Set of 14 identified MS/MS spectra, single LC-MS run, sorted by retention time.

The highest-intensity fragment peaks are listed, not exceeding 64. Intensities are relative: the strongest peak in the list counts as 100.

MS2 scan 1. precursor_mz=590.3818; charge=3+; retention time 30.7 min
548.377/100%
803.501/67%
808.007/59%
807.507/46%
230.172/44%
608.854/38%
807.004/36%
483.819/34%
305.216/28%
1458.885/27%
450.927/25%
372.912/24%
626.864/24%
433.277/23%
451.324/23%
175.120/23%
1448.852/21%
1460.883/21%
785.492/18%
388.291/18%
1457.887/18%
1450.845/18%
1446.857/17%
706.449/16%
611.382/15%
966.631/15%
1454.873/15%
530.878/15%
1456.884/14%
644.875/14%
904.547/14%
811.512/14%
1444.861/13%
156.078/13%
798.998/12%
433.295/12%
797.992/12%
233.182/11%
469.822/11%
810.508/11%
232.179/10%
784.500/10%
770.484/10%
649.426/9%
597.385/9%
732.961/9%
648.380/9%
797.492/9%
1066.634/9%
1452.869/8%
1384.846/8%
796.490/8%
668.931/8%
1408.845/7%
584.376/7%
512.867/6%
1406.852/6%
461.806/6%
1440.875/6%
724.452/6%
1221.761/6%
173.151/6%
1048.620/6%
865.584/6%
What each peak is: 451.32 (y1+ +K(tmtpro)) | 548.38 (y2+ +P) | 649.43 (y3+ +T) | 706.45 (y4+ +G) | 803.50 (y5+ +P) | 904.55 (y6+ +T) | 668.93 (y7++ +K(tmtpro)) | 433.28 (b1+ +(tmtpro)-Q) | 865.58 (b2+ +K(tmtpro)) | 433.30 (b2++) | 966.63 (b3+ +T) | 483.82 (b3++) | 1221.76 (b6+ +PGT) | 611.38 (b6++) | 785.49 (y5-H2O+) | 584.38 (precursor-H2O+++) | 305.22 (intact tag)
Ranking: {"(tmtpro)-QK(tmtpro)TPGTPK(tmtpro)": "99%"}

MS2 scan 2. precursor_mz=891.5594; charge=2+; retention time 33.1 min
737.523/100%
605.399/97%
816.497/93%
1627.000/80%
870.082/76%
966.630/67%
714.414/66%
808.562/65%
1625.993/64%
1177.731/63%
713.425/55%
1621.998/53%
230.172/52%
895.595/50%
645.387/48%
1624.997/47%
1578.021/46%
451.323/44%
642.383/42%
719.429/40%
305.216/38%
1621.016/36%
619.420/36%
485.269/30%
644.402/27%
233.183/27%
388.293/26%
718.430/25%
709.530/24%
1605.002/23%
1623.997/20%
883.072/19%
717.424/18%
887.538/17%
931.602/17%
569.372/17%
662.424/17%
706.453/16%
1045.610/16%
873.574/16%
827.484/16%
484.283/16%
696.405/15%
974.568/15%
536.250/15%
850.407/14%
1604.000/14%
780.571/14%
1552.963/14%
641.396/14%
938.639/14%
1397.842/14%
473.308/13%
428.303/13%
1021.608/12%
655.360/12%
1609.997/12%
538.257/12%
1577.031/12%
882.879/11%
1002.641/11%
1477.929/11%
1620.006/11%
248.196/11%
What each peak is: 451.32 (y1+ +K(tmtpro)) | 605.40 (y3+ +PG) | 816.50 (y5+ +PN) | 887.54 (y6+ +A) | 974.57 (y7+ +S) | 1045.61 (y8+ +A) | 737.52 (b1+ +(tmtpro)-K(tmtpro)) | 808.56 (b2+ +A) | 895.60 (b3+ +S) | 966.63 (b4+ +A) | 1177.73 (b6+ +PN) | 709.53 (a1+) | 780.57 (a2+) | 938.64 (a4+) | 305.22 (intact tag)
Ranking: {"(tmtpro)-K(tmtpro)ASAPNPGK(tmtpro)": "90%"}

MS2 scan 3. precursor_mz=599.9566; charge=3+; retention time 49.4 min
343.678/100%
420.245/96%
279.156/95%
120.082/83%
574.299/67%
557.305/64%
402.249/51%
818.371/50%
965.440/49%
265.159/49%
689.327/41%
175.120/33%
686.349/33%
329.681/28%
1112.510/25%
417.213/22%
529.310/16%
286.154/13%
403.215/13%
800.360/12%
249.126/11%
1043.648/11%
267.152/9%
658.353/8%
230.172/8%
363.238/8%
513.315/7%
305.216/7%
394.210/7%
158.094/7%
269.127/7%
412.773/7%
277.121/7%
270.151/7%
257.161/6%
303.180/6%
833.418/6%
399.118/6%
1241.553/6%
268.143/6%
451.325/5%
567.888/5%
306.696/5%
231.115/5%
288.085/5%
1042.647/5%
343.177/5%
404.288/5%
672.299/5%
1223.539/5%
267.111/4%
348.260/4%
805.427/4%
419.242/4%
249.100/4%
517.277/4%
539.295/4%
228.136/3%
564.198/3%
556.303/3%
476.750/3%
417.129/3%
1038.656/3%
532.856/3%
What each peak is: 175.12 (y1+ +R) | 303.18 (y2+ +Q) | 402.25 (y3+ +V) | 517.28 (y4+ +D) | 574.30 (y5+ +G) | 689.33 (y6+ +D) | 818.37 (y7+ +E) | 965.44 (y8+ +F) | 1112.51 (y9+ +F) | 1241.55 (y10+ +E) | 420.25 (b1+ +(tmtpro)-D) | 557.31 (b2+ +H) | 279.16 (b2++) | 686.35 (b3+ +E) | 343.68 (b3++) | 833.42 (b4+ +F) | 417.21 (b4++) | 158.09 (y1-NH3+) | 286.15 (y2-NH3+) | 672.30 (y6-NH3+) | 800.36 (y7-H2O+) | 1223.54 (y10-H2O+) | 539.30 (b2-H2O+) | 270.15 (b2-H2O++) | 529.31 (a2+) | 658.35 (a3+) | 805.43 (a4+) | 228.14 (int VQ) | 249.10 (int HE-H2O) | 249.13 (int EF-CO) | 267.11 (int HE) | 277.12 (int EF) | 288.09 (int DGD) | 417.13 (int EDGD) | 120.08 (Imm-F) | 305.22 (intact tag)
Ranking: {"(tmtpro)-DHEFFEDGDVQR": "99%"}

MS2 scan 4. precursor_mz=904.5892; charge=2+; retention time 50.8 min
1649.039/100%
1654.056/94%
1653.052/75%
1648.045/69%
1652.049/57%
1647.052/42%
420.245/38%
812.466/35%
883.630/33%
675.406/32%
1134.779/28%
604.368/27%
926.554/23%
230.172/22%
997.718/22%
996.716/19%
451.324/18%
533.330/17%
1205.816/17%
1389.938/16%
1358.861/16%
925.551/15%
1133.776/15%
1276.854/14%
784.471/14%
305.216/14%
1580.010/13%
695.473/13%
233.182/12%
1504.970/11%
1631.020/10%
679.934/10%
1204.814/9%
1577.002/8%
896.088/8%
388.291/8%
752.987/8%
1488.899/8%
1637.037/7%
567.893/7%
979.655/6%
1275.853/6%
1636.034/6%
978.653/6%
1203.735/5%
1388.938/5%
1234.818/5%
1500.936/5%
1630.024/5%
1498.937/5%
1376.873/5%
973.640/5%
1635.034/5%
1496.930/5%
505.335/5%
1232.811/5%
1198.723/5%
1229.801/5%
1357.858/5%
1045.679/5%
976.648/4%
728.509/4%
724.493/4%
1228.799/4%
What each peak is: 451.32 (y1+ +K(tmtpro)) | 883.63 (y2+ +K(tmtpro)) | 996.72 (y3+ +I) | 1133.78 (y4+ +H) | 1204.81 (y5+ +A) | 1275.85 (y6+ +A) | 1388.94 (y7+ +I) | 420.25 (b1+ +(tmtpro)-D) | 533.33 (b2+ +I) | 604.37 (b3+ +A) | 675.41 (b4+ +A) | 812.47 (b5+ +H) | 925.55 (b6+ +I) | 1357.86 (b7+ +K(tmtpro)) | 505.34 (a2+) | 784.47 (a5+) | 305.22 (intact tag) | 997.72 (y3+ 13C)
Ranking: {"(tmtpro)-DIAAHIK(tmtpro)K(tmtpro)": "99%"}

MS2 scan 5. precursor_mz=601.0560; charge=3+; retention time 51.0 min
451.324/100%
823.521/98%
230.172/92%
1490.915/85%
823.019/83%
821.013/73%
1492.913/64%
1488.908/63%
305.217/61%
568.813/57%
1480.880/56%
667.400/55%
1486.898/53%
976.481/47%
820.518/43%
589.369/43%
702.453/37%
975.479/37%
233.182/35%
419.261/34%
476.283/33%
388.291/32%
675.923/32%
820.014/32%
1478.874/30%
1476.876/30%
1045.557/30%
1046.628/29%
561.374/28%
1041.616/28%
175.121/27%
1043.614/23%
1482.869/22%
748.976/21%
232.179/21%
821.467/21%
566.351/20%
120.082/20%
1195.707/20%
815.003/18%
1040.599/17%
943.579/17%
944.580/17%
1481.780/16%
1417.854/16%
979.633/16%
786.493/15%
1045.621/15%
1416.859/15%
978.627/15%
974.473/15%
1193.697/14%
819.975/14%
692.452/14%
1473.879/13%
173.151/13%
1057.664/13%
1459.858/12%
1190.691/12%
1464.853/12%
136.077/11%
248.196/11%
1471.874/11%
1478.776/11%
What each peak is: 451.32 (y1+ +K(tmtpro)) | 566.35 (y2+ +D) | 667.40 (y3+ +T) | 419.26 (b1+ +(tmtpro)-N) | 476.28 (b2+ +G) | 589.37 (b3+ +I) | 702.45 (b4+ +I) | 675.92 (b7++ +K(tmtpro)TD) | 561.37 (a3+) | 305.22 (intact tag)
Ranking: {"(tmtpro)-NGIIK(tmtpro)TDK(tmtpro)": "99%"}

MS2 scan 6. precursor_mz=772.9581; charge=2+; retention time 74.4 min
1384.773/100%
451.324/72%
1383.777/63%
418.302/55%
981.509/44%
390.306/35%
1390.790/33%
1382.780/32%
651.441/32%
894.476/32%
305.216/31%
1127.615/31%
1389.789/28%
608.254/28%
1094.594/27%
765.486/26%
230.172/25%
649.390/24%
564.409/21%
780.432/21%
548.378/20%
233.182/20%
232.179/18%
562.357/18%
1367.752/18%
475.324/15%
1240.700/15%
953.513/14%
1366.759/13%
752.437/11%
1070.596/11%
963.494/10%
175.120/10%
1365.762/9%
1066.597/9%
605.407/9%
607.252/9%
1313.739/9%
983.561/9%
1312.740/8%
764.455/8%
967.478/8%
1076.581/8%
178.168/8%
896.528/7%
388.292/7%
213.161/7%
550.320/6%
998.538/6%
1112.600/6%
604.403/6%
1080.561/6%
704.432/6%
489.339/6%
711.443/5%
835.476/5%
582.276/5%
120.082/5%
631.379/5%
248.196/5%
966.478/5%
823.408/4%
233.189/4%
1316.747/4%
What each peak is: 451.32 (y1+ +K(tmtpro)) | 564.41 (y2+ +I) | 651.44 (y3+ +S) | 765.49 (y4+ +N) | 896.53 (y5+ +M) | 983.56 (y6+ +S) | 1070.60 (y7+ +S) | 1127.62 (y8+ +G) | 418.30 (b1+ +(tmtpro)-L) | 475.32 (b2+ +G) | 562.36 (b3+ +S) | 649.39 (b4+ +S) | 780.43 (b5+ +M) | 894.48 (b6+ +N) | 981.51 (b7+ +S) | 1094.59 (b8+ +I) | 631.38 (b4-H2O+) | 963.49 (b7-H2O+) | 1076.58 (b8-H2O+) | 390.31 (a1+) | 752.44 (a5+) | 953.51 (a7+) | 1066.60 (a8+) | 305.22 (intact tag)
Ranking: {"(tmtpro)-LGSSMNSIK(tmtpro)": "99%"}

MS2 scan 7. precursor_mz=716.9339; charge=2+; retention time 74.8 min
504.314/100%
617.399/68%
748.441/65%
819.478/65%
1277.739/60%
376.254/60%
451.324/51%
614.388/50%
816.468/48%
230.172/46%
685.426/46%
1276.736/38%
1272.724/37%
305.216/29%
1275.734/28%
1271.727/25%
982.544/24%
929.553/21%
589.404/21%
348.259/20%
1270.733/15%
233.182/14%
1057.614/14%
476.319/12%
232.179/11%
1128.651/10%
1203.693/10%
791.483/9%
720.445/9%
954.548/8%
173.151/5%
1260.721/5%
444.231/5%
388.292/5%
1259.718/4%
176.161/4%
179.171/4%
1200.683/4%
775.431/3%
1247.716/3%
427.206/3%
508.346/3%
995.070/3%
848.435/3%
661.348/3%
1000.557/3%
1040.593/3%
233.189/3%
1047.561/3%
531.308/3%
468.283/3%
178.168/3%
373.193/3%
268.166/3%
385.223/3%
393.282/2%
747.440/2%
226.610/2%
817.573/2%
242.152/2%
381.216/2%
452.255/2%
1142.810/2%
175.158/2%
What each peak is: 451.32 (y1+ +K(tmtpro)) | 614.39 (y2+ +Y) | 685.43 (y3+ +A) | 816.47 (y4+ +M) | 929.55 (y5+ +I) | 1057.61 (y6+ +Q) | 376.25 (b1+ +(tmtpro)-A) | 504.31 (b2+ +Q) | 617.40 (b3+ +I) | 748.44 (b4+ +M) | 819.48 (b5+ +A) | 982.54 (b6+ +Y) | 1040.59 (y6-NH3+) | 348.26 (a1+) | 476.32 (a2+) | 589.40 (a3+) | 720.45 (a4+) | 791.48 (a5+) | 954.55 (a6+) | 242.15 (int QI) | 373.19 (int QIM) | 444.23 (int QIMA) | 305.22 (intact tag)
Ranking: {"(tmtpro)-AQIMAYK(tmtpro)": "99%"}

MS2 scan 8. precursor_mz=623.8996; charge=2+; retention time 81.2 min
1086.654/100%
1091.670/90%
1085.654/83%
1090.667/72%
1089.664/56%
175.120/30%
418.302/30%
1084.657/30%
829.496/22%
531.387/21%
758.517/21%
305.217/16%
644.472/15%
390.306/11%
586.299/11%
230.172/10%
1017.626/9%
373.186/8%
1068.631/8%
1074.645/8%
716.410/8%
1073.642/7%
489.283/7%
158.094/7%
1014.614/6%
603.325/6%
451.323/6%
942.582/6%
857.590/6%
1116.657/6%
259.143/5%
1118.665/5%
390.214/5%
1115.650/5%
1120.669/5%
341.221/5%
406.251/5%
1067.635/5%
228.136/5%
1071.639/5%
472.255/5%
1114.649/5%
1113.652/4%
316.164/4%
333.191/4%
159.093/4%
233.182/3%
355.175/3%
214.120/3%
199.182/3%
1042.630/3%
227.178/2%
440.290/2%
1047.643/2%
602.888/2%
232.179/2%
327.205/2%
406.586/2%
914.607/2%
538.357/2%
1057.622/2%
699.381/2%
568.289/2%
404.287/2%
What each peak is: 175.12 (y1+ +R) | 333.19 (y3+ +GT) | 390.21 (y4+ +G) | 489.28 (y5+ +V) | 603.33 (y6+ +N) | 716.41 (y7+ +I) | 829.50 (y8+ +I) | 418.30 (b1+ +(tmtpro)-I) | 531.39 (b2+ +I) | 644.47 (b3+ +I) | 758.52 (b4+ +N) | 857.59 (b5+ +V) | 914.61 (b6+ +G) | 158.09 (y1-NH3+) | 259.14 (y2-NH3+) | 316.16 (y3-NH3+) | 373.19 (y4-NH3+) | 472.26 (y5-NH3+) | 586.30 (y6-NH3+) | 699.38 (y7-NH3+) | 390.31 (a1+) | 214.12 (int VGG) | 327.21 (int INV) | 341.22 (int IIN) | 440.29 (int IINV) | 305.22 (intact tag)
Ranking: {"(tmtpro)-IIINVGGTR": "99%"}

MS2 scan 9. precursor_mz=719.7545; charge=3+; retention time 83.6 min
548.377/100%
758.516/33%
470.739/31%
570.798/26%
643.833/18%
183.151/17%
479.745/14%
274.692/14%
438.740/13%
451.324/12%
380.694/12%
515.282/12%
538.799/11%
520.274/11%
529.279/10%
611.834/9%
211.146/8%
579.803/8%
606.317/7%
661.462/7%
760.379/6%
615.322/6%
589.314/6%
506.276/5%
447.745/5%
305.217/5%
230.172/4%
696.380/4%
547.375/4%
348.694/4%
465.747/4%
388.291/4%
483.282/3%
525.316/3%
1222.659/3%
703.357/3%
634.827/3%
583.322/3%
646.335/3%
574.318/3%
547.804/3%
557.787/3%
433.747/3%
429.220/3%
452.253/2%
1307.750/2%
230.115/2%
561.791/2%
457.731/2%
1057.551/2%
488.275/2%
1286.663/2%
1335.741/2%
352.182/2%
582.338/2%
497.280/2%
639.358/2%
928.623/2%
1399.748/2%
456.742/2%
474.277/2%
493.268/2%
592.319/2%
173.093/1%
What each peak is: 451.32 (y1+ +K(tmtpro)) | 548.38 (y2+ +P) | 274.69 (y2++) | 661.46 (y3+ +L) | 758.52 (y4+ +P) | 928.62 (y6+ +GL) | 452.25 (b1+ +(tmtpro)-M(ox)) | 589.31 (b2+ +H) | 646.34 (b3+ +G) | 703.36 (b4+ +G) | 352.18 (b4++) | 760.38 (b5+ +G) | 380.69 (b5++) | 429.22 (b6++ +P) | 479.75 (b7++ +T) | 1057.55 (b8+ +V) | 529.28 (b8++) | 579.80 (b9++ +T) | 615.32 (b10++ +A) | 1286.66 (b11+ +G) | 643.83 (b11++) | 1399.75 (b12+ +L) | 525.32 (b2-CH4SO+) | 582.34 (b3-CH4SO+) | 639.36 (b4-CH4SO+) | 696.38 (b5-CH4SO+) | 470.74 (b7-H2O++) | 520.27 (b8-H2O++) | 570.80 (b9-H2O++) | 606.32 (b10-H2O++) | 1222.66 (b11-CH4SO+) | 634.83 (b11-H2O++) | 1335.74 (b12-CH4SO+) | 173.09 (int TA) | 183.15 (int LP-CO) | 211.15 (int LP) | 230.12 (int TAG) | 305.22 (intact tag)
Ranking: {"(tmtpro)-M(ox)HGGGPTVTAGLPLPK(tmtpro)": "99%"}

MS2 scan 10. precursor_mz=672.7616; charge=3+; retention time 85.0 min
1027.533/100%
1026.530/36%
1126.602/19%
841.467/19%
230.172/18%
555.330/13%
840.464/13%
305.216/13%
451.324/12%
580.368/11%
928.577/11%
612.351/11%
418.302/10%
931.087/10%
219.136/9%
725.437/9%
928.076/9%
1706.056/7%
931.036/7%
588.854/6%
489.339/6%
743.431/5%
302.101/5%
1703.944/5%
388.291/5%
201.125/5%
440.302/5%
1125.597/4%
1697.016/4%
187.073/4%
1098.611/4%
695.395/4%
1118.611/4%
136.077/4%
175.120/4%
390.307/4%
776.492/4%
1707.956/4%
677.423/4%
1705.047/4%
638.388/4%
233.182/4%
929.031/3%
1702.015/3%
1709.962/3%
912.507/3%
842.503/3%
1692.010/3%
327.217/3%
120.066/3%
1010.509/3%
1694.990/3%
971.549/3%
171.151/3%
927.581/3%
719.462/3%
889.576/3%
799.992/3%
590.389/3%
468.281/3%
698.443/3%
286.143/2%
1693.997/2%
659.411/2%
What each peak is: 451.32 (y1+ +K(tmtpro)) | 580.37 (y2+ +E) | 695.40 (y3+ +D) | 799.99 (y9++) | 418.30 (b1+ +(tmtpro)-L) | 489.34 (b2+ +A) | 590.39 (b3+ +T) | 677.42 (b4+ +S) | 776.49 (b5+ +V) | 889.58 (b6+ +L) | 659.41 (b4-H2O+) | 390.31 (a1+) | 305.22 (intact tag)
Ranking: {"(tmtpro)-LATSVLK(tmtpro)DEK(tmtpro)": "90%"}
Further peaks fit a co-eluting peptide: (tmtpro)-YK(tmtpro)FEVYEK(tmtpro) (3+, m/z 673.40): 743.43 (y3+) | 842.50 (y4+) | 971.55 (y5+) | 1118.61 (y6+)

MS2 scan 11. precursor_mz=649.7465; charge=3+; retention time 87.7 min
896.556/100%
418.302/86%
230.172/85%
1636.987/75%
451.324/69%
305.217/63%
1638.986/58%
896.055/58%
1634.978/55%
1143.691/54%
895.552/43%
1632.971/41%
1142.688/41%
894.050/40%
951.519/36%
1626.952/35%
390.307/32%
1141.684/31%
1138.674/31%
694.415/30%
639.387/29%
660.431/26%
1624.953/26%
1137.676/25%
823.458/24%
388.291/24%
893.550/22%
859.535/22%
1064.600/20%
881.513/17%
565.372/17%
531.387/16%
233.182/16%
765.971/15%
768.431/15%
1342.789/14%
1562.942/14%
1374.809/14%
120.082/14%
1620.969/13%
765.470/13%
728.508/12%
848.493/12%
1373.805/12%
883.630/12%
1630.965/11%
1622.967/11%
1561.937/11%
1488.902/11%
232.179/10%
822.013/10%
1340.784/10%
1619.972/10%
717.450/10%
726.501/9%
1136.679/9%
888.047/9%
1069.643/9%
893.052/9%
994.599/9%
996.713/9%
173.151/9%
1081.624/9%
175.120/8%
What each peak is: 451.32 (y1+ +K(tmtpro)) | 883.63 (y2+ +K(tmtpro)) | 996.71 (y3+ +L) | 765.47 (y7++) | 418.30 (b1+ +(tmtpro)-L) | 565.37 (b2+ +F) | 694.42 (b3+ +E) | 823.46 (b4+ +E) | 951.52 (b5+ +Q) | 1064.60 (b6+ +L) | 390.31 (a1+) | 120.08 (Imm-F) | 305.22 (intact tag) | 765.97 (y7++ 13C)
Ranking: {"(tmtpro)-LFEEQLK(tmtpro)K(tmtpro)": "99%"}

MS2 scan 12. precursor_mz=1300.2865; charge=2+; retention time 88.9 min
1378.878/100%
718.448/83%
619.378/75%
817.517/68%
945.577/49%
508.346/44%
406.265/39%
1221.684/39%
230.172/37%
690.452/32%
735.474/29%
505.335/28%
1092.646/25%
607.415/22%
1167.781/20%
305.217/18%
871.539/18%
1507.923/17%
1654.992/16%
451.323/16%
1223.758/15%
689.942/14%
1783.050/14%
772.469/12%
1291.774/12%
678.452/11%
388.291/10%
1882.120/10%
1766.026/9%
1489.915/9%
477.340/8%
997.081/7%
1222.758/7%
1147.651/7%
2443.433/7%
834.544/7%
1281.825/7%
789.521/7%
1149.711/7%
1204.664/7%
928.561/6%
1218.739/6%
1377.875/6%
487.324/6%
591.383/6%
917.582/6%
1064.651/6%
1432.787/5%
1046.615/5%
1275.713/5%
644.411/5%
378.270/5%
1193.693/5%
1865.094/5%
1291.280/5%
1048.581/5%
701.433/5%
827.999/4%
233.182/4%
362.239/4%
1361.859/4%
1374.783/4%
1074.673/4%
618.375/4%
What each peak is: 451.32 (y1+ +K(tmtpro)) | 508.35 (y2+ +G) | 607.42 (y3+ +V) | 678.45 (y4+ +A) | 735.47 (y5+ +G) | 1167.78 (y6+ +K(tmtpro)) | 1281.83 (y7+ +N) | 1378.88 (y8+ +P) | 689.94 (y8++) | 1507.92 (y9+ +E) | 1654.99 (y10+ +F) | 828.00 (y10++) | 1783.05 (y11+ +Q) | 1882.12 (y12+ +V) | 406.27 (b1+ +(tmtpro)-T) | 505.34 (b2+ +V) | 619.38 (b3+ +N) | 718.45 (b4+ +V) | 817.52 (b5+ +V) | 945.58 (b6+ +Q) | 1092.65 (b7+ +F) | 1221.68 (b8+ +E) | 1432.79 (b10+ +PN) | 1865.09 (b11+ +K(tmtpro)) | 997.08 (b13++ +GA) | 1046.62 (b14++ +V) | 1361.86 (y8-NH3+) | 1489.92 (y9-H2O+) | 1766.03 (y11-NH3+) | 487.32 (b2-H2O+) | 1204.66 (b8-NH3+) | 378.27 (a1+) | 477.34 (a2+) | 591.38 (a3+) | 690.45 (a4+) | 789.52 (a5+) | 917.58 (a6+) | 1064.65 (a7+) | 1193.69 (a8+) | 1291.28 (precursor-H2O++) | 1291.77 (precursor-NH3++) | 644.41 (int PNK(tmtpro)) | 701.43 (int PNK(tmtpro)G) | 772.47 (int PNK(tmtpro)GA) | 871.54 (int PNK(tmtpro)GAV) | 305.22 (intact tag)
Ranking: {"(tmtpro)-TVNVVQFEPNK(tmtpro)GAVGK(tmtpro)": "99%"}

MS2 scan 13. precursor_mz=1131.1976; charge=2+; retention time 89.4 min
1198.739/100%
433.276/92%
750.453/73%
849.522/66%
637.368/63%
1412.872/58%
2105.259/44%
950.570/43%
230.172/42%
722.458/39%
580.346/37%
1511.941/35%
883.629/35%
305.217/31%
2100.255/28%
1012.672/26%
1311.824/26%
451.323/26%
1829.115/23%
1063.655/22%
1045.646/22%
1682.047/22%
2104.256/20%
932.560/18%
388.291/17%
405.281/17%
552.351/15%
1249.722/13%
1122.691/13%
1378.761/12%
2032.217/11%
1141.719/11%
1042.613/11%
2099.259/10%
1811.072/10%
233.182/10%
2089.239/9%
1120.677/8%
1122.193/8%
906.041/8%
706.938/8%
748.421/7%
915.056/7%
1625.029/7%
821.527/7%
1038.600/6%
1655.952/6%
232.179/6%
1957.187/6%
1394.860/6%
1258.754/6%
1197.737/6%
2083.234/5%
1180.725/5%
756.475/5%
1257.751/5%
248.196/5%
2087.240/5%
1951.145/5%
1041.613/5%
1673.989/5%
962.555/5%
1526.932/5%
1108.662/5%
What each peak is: 451.32 (y1+ +K(tmtpro)) | 883.63 (y2+ +K(tmtpro)) | 1012.67 (y3+ +E) | 1141.72 (y4+ +E) | 1198.74 (y5+ +G) | 1311.82 (y6+ +I) | 1412.87 (y7+ +T) | 706.94 (y7++) | 1511.94 (y8+ +V) | 756.48 (y8++) | 1625.03 (y9+ +I) | 1682.05 (y10+ +G) | 1829.12 (y11+ +F) | 915.06 (y11++) | 433.28 (b1+ +(tmtpro)-Q) | 580.35 (b2+ +F) | 637.37 (b3+ +G) | 750.45 (b4+ +I) | 849.52 (b5+ +V) | 950.57 (b6+ +T) | 1063.66 (b7+ +I) | 1120.68 (b8+ +G) | 1249.72 (b9+ +E) | 1378.76 (b10+ +E) | 1811.07 (b11+ +K(tmtpro)) | 906.04 (b11++) | 1180.73 (y5-H2O+) | 1394.86 (y7-H2O+) | 932.56 (b6-H2O+) | 1045.65 (b7-H2O+) | 405.28 (a1+) | 552.35 (a2+) | 722.46 (a4+) | 821.53 (a5+) | 1122.19 (precursor-H2O++) | 1122.69 (precursor-NH3++) | 748.42 (int GEEK(tmtpro)) | 305.22 (intact tag)
Ranking: {"(tmtpro)-QFGIVTIGEEK(tmtpro)K(tmtpro)": "99%"}

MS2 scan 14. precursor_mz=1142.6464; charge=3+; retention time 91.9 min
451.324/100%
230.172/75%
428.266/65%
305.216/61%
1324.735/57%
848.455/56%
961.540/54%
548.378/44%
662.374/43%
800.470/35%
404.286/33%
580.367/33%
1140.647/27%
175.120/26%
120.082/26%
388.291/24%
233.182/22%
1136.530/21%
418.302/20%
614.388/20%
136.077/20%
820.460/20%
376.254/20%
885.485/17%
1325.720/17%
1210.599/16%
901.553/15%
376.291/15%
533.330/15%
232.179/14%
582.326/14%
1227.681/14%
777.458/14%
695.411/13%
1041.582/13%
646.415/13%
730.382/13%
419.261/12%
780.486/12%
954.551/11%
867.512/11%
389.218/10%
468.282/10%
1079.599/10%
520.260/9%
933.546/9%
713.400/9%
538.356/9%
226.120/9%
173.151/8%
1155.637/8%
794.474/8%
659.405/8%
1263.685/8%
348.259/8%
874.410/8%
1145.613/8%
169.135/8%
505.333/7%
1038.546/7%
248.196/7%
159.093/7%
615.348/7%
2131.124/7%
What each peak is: 451.32 (y1+ +K(tmtpro)) | 548.38 (y2+ +P) | 901.55 (y5+ +PQQ) | 419.26 (b1+ +(tmtpro)-N) | 582.33 (b2+ +Y) | 695.41 (b3+ +I) | 794.47 (b4+ +V) | 1038.55 (b6+ +ED) | 1210.60 (b8+ +GD) | 1155.64 (b14++) | 659.41 (y3-NH3+) | 777.46 (b4-NH3+) | 120.08 (Imm-F) | 136.08 (Imm-Y) | 305.22 (intact tag)
Ranking: {"(tmtpro)-NYIVEDGDIIFFK(tmtpro)FNTPQQPK(tmtpro)": "99%"}

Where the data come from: The specimen is from Mus musculus. Experimental condition: run type: fraction series; material: neocortex; fraction: basic pH fraction 20. Cleavage enzyme: trypsin. Acquisition: HCD on Orbitrap Exploris 480.